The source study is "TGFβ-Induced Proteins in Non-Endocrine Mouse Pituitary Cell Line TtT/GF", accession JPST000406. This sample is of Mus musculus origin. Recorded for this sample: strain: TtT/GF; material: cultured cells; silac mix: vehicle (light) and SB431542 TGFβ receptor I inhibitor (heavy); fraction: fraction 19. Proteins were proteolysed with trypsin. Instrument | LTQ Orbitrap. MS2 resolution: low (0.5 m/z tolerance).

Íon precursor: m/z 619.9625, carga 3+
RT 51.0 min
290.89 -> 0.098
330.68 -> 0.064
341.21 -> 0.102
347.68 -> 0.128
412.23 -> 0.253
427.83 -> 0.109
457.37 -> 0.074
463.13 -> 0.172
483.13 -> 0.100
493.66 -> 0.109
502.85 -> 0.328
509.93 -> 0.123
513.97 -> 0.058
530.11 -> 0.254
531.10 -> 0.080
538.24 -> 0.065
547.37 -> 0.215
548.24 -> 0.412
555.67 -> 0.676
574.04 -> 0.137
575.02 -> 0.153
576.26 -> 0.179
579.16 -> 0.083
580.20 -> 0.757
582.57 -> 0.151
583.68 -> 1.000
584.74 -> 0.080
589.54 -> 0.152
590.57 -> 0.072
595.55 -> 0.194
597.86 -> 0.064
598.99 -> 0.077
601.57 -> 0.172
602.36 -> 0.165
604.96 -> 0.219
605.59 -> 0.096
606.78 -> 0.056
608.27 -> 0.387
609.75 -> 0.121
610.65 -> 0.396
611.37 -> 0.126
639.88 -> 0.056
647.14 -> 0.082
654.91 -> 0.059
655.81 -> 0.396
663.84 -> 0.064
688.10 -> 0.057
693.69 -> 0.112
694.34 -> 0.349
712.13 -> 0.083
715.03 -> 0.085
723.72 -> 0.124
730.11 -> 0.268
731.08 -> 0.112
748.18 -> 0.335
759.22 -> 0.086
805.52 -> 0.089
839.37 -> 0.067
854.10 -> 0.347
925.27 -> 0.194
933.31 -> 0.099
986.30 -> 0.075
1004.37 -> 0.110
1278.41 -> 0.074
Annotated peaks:
341.21  y2+ +C[Carbamidomethyl]R[Label:13C(6)]
412.23  y3+ +A
483.13  y4+ +A
580.20  y5+ +P
290.89  y5++
694.34  y6+ +N
347.68  y6++
854.10  y7+ +C[Carbamidomethyl]
427.83  y7++
925.27  y8+ +A
463.13  y8++
555.67  y10++ +GQ
605.59  y11++ +V
655.81  y12++ +T
548.24  b5+
748.18  b7+ +TV
805.52  b8+ +G
933.31  b9+ +Q
1004.37  b10+ +A
502.85  b10++
582.57  b11++ +C[Carbamidomethyl]
1278.41  b12+ +N
639.88  b12++
688.10  b13++ +P
723.72  b14++ +A
759.22  b15++ +A
839.37  b16++ +C[Carbamidomethyl]
530.11  b5-H2O+
986.30  b10-H2O+
493.66  b10-H2O++
715.03  b14-H2O++
531.10  b5-H2O+ 13C
Candidate peptides: {"SPYTVTVGQAC[Carbamidomethyl]NPAAC[Carbamidomethyl]R[Label:13C(6)]": "confident, 99%"}
Monoisotopic mass: 1856.8605 Da | Precursor error: +2.8 ppm | Intensity explained: 55% | Bonds covered: 12 of 16 | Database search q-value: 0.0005 | Protein: Filamin-A (Flna, Q8BTM8) | Species: Mus musculus | Order not shown by the fragments: S1-V5